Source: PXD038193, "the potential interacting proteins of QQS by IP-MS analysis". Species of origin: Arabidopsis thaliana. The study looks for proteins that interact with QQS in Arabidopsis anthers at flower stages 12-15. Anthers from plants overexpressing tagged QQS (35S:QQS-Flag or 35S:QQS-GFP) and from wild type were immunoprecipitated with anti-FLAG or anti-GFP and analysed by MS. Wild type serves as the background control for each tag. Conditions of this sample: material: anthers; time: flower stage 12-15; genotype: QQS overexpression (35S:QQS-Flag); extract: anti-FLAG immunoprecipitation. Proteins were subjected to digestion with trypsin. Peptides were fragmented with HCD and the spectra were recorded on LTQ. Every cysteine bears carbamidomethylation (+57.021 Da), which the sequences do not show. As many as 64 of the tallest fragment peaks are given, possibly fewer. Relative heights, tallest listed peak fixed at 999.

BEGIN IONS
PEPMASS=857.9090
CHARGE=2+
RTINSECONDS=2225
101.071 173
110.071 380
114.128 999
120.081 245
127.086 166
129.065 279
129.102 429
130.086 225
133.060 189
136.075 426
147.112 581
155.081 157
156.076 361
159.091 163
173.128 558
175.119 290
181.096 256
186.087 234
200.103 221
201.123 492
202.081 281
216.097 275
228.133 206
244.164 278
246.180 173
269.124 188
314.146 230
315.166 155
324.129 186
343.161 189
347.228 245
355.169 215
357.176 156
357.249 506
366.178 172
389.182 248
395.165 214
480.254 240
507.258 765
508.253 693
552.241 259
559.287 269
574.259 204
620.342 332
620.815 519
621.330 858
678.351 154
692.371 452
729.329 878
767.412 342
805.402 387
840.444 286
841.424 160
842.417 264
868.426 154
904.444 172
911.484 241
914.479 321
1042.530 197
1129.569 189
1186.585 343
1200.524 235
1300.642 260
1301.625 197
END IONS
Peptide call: AGANTNGSQFFICTVK
Chance of being right: 0.90
Modifications: only the fixed ones
Monoisotopic mass: 1713.8145 Da
Precursor error: -6.4 ppm
Share of listed intensity explained: 28%
Bond coverage: 14 of 15
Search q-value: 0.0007
Order not fixed by the main ion series: A1-G2
Fragment annotation:
147.112,y1
246.180,y2
347.228,y3
507.258,y4
620.342,y5
767.412,y6
914.479,y7
1042.530,y8
1129.569,y9
1186.585,y10
1300.642,y11
129.065,b2
200.103,b3
314.146,b4
129.102,y1-H2O
130.086,y1-NH3
101.071,a2
120.081,imm(F)